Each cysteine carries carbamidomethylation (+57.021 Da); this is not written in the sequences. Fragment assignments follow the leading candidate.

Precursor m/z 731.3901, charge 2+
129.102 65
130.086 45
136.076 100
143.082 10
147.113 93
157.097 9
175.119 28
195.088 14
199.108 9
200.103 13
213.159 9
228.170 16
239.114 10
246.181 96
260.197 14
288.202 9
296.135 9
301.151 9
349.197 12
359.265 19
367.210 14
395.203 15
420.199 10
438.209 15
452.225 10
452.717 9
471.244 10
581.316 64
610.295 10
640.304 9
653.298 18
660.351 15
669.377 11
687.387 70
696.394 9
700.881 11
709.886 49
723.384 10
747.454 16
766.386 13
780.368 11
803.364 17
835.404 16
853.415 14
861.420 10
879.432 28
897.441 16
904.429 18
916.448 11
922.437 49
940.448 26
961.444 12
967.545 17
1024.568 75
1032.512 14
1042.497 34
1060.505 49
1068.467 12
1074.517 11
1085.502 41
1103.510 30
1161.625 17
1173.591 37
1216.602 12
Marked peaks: 129.10 [y1-H2O], 130.09 [y1-NH3], 136.08 [imm(Y)], 143.08 [b1], 147.11 [y1], 195.09 [internal HG], 200.10 [b2], 213.16 [internal IV], 228.17 [y2-H2O], 239.11 [internal TH], 246.18 [y2], 296.14 [internal GTH], 301.15 [b3], 359.27 [y3], 420.20 [b4-H2O], 438.21 [b4], 581.32 [y11++], 653.30 [b7], 660.35 [y13++], 696.39 [y6], 766.39 [b8], 835.40 [b9-H2O], 853.42 [b9], 922.44 [b10-H2O], 940.45 [b10], 967.55 [y9], 1024.57 [y10], 1085.50 [b11-H2O], 1103.51 [b11], 1161.63 [y11], 1216.60 [b12]
Sequence: (+43.01)-VGTHGGTLSSYIVK
Estimated probability: 99%
Competing matches: n/a
Mods: carbamylation on the N-terminus | Molecular formula: C64H104N18O21 | Monoisotopic mass: 1460.7623 Da | Mass error: +2.3 ppm | Intensity explained: 61% | Bond coverage: 12 of 13 | Protein's organism: Homo sapiens | Precursor neutral mass: 1460.766 Da

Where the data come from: The sample derives from Homo sapiens. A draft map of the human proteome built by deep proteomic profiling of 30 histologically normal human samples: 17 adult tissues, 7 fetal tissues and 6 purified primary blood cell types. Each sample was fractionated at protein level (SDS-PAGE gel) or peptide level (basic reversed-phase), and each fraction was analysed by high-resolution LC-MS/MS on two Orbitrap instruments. Experimental condition: clinical group: histologically normal; time: adult; material: CD4+ T cells; extract: basic reversed-phase peptide fractionation; method: basic reversed-phase fractionation, LTQ Orbitrap Elite; fraction: 24. Peptides were produced with trypsin as the protease. How were the ions fragmented? By HCD.